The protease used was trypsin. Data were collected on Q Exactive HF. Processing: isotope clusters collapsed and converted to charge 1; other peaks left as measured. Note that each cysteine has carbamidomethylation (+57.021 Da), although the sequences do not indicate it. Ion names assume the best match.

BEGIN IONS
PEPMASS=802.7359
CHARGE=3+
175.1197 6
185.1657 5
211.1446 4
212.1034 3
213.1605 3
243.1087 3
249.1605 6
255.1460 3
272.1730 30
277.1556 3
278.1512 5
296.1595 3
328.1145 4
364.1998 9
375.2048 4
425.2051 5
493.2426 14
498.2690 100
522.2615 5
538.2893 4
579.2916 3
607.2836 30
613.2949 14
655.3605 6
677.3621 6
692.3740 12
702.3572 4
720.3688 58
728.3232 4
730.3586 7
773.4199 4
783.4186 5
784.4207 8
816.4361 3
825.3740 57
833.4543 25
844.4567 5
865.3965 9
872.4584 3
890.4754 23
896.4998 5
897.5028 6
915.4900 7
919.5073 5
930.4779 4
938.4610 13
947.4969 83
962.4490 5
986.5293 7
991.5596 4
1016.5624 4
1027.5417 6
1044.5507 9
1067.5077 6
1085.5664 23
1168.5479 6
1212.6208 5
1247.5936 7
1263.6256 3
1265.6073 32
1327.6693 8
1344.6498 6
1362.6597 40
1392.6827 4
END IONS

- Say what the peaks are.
  - y4, 498.2690
- b9, 947.4969
- b6, 720.3688
- y7, 825.3740
- y12, 1362.6597
- y11, 1265.6073
- y2, 272.1730
- b5, 607.2836
- b7, 833.4543
- b8, 890.4754
- y5, 613.2949
- b4, 493.2426
- y8, 938.4610
- a6, 692.3740
- b3, 364.1998
- b10, 1044.5507
- y13++, 730.3586
- y11-H2O, 1247.5936
- y1, 175.1197
- y10, 1168.5479
- y9, 1067.5077
- y12-H2O, 1344.6498
- a9, 919.5073
- internal PPPTE, 522.2615
- internal PPTE, 425.2051
- internal PPT-H2O, 278.1512
- b6-H2O, 702.3572
- internal PPTEL, 538.2893
- internal PDD, 328.1145
- a10, 1016.5624
- b9-NH3, 930.4779
- y6, 728.3232
- internal LP, 211.1446
- a5, 579.2916
- y2-NH3, 255.1460
- b8-H2O, 872.4584
- internal GGP, 212.1034
- internal PPT, 296.1595

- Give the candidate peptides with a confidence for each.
  [+42.0106]-AIHENLLGGPPPTELPDDPEPR
Confidence: 99%

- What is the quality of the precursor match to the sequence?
  The theoretical m/z is 802.7360, which gives an error of -0.2 ppm.

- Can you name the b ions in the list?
  b3, b4, b5, b6, b7, b8, b9 and b10.